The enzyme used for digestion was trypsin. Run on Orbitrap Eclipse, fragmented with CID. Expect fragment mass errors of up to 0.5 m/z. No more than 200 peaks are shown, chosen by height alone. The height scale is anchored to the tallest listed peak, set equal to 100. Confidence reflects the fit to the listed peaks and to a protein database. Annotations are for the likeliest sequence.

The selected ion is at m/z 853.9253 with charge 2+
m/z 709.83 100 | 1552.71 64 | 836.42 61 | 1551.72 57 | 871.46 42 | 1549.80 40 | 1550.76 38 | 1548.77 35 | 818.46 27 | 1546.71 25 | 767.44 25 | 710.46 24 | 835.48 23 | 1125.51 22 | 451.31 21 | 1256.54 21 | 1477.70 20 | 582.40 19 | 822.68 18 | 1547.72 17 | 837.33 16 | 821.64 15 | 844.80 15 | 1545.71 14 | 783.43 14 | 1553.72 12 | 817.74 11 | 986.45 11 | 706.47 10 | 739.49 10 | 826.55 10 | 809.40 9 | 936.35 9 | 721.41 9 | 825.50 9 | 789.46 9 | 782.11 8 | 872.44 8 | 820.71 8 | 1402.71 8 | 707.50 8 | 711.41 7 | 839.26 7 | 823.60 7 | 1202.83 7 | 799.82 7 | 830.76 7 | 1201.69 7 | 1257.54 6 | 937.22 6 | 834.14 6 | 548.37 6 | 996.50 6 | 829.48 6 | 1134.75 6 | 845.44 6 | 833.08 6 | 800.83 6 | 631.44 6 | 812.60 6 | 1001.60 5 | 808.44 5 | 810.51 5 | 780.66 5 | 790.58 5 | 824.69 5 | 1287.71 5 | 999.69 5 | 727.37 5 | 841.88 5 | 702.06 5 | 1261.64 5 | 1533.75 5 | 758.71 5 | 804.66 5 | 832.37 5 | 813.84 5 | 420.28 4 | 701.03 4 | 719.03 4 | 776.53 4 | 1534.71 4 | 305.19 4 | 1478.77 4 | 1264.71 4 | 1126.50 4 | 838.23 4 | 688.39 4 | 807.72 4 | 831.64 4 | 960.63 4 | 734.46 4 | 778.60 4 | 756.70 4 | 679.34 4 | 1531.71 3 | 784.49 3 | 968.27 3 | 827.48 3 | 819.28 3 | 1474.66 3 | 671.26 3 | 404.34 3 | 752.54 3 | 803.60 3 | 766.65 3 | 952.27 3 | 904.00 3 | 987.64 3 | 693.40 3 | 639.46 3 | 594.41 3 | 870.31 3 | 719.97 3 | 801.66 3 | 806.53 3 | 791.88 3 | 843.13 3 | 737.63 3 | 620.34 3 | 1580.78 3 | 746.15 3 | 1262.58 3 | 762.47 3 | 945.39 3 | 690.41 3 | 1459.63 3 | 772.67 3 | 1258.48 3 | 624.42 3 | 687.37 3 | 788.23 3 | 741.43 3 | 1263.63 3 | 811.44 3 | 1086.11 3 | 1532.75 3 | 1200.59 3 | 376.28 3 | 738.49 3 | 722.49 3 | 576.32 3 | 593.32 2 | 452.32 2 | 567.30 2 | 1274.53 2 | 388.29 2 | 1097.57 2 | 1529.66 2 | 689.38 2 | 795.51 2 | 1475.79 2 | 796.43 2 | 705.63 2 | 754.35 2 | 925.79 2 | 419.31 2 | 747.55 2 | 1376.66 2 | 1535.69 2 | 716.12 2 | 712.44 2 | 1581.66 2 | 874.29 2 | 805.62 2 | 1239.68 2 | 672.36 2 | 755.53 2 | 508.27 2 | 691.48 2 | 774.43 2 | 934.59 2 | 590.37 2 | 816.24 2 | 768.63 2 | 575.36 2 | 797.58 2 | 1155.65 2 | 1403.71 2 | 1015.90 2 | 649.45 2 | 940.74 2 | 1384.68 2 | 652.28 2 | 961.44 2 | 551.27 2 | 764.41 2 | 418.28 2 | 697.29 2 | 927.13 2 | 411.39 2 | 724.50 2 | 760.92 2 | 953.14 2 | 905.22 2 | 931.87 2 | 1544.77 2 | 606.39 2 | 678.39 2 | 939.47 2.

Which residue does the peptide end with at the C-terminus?
Lysine, K.

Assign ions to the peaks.
y1 at 451.31; y2 at 582.40; y4 at 871.46; y5 at 986.45; y6^2 at 709.83; y7^2 at 767.44; b3 at 721.41; b4 at 836.42; b5 at 996.50; b6 at 1125.51; b7 at 1256.54; b4-H2O at 818.46; precursor-H2O^2 at 844.80; y1 isotope at 452.32; b3 isotope at 722.49; b4-H2O isotope at 819.28; b4 isotope at 837.33; y4 isotope at 872.44; y5 isotope at 987.64; b6 isotope at 1126.50; b7 isotope at 1257.54

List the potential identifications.
[Acetyl]-MDK[TMTpro]DC[Carbamidomethyl]EMK[TMTpro]
Probability correct: 99%

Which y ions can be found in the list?
y1, y2, y4, y5, y6 and y7.